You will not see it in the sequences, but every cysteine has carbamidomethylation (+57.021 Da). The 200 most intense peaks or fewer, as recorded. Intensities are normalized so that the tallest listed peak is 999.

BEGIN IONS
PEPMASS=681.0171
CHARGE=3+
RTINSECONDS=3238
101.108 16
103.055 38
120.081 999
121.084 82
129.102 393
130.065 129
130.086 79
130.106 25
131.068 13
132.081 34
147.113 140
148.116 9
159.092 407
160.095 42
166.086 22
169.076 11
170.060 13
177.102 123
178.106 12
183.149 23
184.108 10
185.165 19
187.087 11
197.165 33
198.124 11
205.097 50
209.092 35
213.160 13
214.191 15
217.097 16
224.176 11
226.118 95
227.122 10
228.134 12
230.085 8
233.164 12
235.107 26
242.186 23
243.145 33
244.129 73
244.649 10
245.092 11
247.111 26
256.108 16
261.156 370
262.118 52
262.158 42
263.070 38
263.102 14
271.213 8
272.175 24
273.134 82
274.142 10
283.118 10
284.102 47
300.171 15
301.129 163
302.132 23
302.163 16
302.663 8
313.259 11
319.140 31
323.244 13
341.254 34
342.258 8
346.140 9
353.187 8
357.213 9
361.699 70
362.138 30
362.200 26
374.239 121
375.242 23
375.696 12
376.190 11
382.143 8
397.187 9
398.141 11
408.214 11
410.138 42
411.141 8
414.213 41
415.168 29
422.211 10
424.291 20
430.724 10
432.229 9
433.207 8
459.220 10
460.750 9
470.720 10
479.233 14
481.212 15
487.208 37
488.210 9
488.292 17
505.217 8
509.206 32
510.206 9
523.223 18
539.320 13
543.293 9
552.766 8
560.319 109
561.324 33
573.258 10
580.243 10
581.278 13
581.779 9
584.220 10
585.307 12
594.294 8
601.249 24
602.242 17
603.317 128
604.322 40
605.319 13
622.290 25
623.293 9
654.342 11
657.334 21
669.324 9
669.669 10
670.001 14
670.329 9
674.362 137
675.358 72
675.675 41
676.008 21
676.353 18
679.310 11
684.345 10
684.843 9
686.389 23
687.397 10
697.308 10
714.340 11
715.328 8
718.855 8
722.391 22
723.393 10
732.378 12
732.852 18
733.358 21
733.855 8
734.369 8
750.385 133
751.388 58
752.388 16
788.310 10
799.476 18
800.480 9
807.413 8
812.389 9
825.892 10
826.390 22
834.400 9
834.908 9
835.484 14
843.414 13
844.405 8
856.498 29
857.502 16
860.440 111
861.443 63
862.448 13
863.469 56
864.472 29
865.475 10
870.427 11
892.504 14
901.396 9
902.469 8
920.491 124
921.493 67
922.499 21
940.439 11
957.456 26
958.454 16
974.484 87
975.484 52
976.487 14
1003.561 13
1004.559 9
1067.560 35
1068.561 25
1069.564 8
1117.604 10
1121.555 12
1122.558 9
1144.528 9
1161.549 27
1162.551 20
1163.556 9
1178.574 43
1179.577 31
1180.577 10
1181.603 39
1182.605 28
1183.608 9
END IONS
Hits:
#1 KIVM[Oxidation]DFLGFNWNWINK, very high
Modifications: oxidation on M4
Calculated monoisotopic mass: 2040.0291 Da
Precursor error: +0.2 ppm
Explained intensity: 82%
From protein: Hypoxia-inducible factor 1-alpha inhibitor (HIF1AN, Q9NWT6)
Position in protein: 157-172
Species: Homo sapiens
Precursor neutral mass: 2040.029 Da
Assigned peaks:
ion	m/z
y1	147.11
y2	261.16
y3	374.24
y4	560.32
y5	674.36
y6	860.44
y6 2+	430.72
y7	974.48
y8	1121.56
y9	1178.57
b2	242.19
b3	341.25
b4	488.29
b4 2+	244.65
b5	603.32
b5 2+	302.16
b6	750.39
b6 2+	375.70
b7	863.47
b8	920.49
b8 2+	460.75
b9	1067.56
b10	1181.60
b11 2+	684.35
b13 2+	834.40
y1-H2O	129.10
y1-NH3	130.09
y2-H2O	243.15
y2-NH3	244.13
y3-NH3	357.21
y4-NH3	543.29
y5-NH3	657.33
y6-NH3	843.41
y6-NH3 2+	422.21
y7-NH3	957.46
y7-NH3 2+	479.23
y8-NH3 2+	552.77
y9-NH3	1161.55
y9-NH3 2+	581.28
b2-H2O	224.18
b3-H2O	323.24
b4-CH4SO	424.29
b5-CH4SO	539.32
b5-H2O	585.31
b6-CH4SO	686.39
b6-H2O	732.38
b6-NH3	733.36
b7-CH4SO	799.48
b8-CH4SO	856.50
b9-CH4SO	1003.56
b10-CH4SO	1117.60
b12-NH3 2+	732.85
b13-NH3 2+	825.89
a1	101.11
a2	214.19
a3	313.26
a6	722.39
int(GF-CO)	177.10
int(IV-CO)	185.17
int(GF)	205.10
int(IV)	213.16
int(IN)	228.13
int(DF-CO)	235.11
int(VM[Oxidation])	247.11
int(FN)	262.12
int(M[Oxidation]D)	263.07
int(DF)	263.10
int(WI-CO)	272.18
int(NW-CO)	273.13
int(WI)	300.17
int(NW)	301.13
int(GFN)	319.14
int(VM[Oxidation]D)	362.14
int(M[Oxidation]DF)	410.14
int(NWI)	414.21
int(DFLG)	433.21
int(WNW)	487.21
int(GFNW)	505.22
int(VM[Oxidation]DF)	509.21
int(M[Oxidation]DFL)	523.22
int(NWNW)	601.25
F immonium	120.08
W immonium	159.09
F immonium 13C	121.08
y1-H2O 13C	130.11
y1 13C	148.12
W immonium 13C	160.10
int(GF-CO) 13C	178.11
y2 13C	262.16
int(NW) 13C	302.13
b5 2+ 13C	302.66
b3 13C	342.26
y3 13C	375.24
int(M[Oxidation]DF) 13C	411.14
int(WNW) 13C	488.21
int(VM[Oxidation]DF) 13C	510.21
y4 13C	561.32
y9-NH3 2+ 13C	581.78
b5 13C	604.32
b11 2+ 13C	684.84
b6-CH4SO 13C	687.40
a6 13C	723.39
b6 13C	751.39
b6 13C2	752.39
b7-CH4SO 13C	800.48
b13 2+ 13C	834.91
b8-CH4SO 13C	857.50
y6 13C	861.44
y6 13C2	862.45
b7 13C	864.47
b7 13C2	865.48
b8 13C	921.49
b8 13C2	922.50
y7-NH3 13C	958.45
y7 13C	975.48
y7 13C2	976.49
b9-CH4SO 13C	1004.56
b9 13C	1068.56
b9 13C2	1069.56
y8 13C	1122.56
y9-NH3 13C	1162.55
y9-NH3 13C2	1163.56
y9 13C	1179.58
y9 13C2	1180.58
b10 13C	1182.61
b10 13C2	1183.61

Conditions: Taxonomy: Homo sapiens. Recorded for this sample: strain: HEK293T; medium: DMEM with 10% fetal calf serum and 2 mM glutamine; method: Q Exactive, HCD, label-free. The peptides come from proteins digested with trypsin. The fragments were produced by HCD.